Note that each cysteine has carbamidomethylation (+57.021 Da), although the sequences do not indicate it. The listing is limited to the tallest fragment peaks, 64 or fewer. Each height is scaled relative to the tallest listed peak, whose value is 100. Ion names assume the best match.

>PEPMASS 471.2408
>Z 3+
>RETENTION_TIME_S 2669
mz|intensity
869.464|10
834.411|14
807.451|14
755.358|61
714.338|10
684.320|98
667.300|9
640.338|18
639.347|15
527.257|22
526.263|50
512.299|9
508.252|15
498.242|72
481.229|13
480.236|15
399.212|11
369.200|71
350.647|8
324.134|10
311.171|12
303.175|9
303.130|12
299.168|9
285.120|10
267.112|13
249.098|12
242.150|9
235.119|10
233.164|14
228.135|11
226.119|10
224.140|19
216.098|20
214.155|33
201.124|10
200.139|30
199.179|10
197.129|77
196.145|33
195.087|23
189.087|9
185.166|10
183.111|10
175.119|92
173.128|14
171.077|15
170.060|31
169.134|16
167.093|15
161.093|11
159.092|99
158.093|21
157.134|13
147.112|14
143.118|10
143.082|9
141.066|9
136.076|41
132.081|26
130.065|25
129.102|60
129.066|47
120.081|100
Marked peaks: 158.093 (y1-NH3), 159.092 (imm. W), 161.093 (internal ST-CO), 167.093 (internal GH-CO), 171.077 (internal ST-H2O), 173.128 (internal IS-CO), 175.119 (y1), 183.111 (internal IS-H2O), 189.087 (internal ST), 195.087 (internal GH), 200.139 (internal NL-CO), 201.124 (internal IS), 214.155 (a2), 216.098 (internal TN), 224.140 (b2-H2O), 228.135 (internal NL), 242.150 (b2), 285.120 (internal STN-H2O), 303.130 (internal STN), 311.171 (b3-H2O), 369.200 (y3), 480.236 (y4-H2O), 498.242 (y4), 526.263 (b5-H2O), 639.347 (b6-H2O), 667.300 (y5-NH3), 684.320 (y5), 755.358 (y6)
Putative IDs: {"QISTNLAWEGHR": "99%"}
Modified residues: none; Chemical formula: C61H94N20O19; Mass error: +0.1 ppm; Intensity explained: 53%; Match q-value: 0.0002; From protein: Agmatinase (speB, B4F1A3); Location: 63-74; Organism: Proteus mirabilis; Measured neutral mass: 1410.701 Da; Residues the ladder does not order: Q1-I2, S3-L6, G10-H11

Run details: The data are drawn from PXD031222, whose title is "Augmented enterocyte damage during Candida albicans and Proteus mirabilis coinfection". The study covers Candida albicans and Proteus mirabilis HI4320. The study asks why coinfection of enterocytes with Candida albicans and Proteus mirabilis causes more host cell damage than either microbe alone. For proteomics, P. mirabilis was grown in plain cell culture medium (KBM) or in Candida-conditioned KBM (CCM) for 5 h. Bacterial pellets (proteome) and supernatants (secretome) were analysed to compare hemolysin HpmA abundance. Sample details: strain: HI4320; medium: KBM cell culture medium; treatment: none (unconditioned medium); time: 5 h. Digestion: trypsin. These spectra were measured on Q Exactive HF.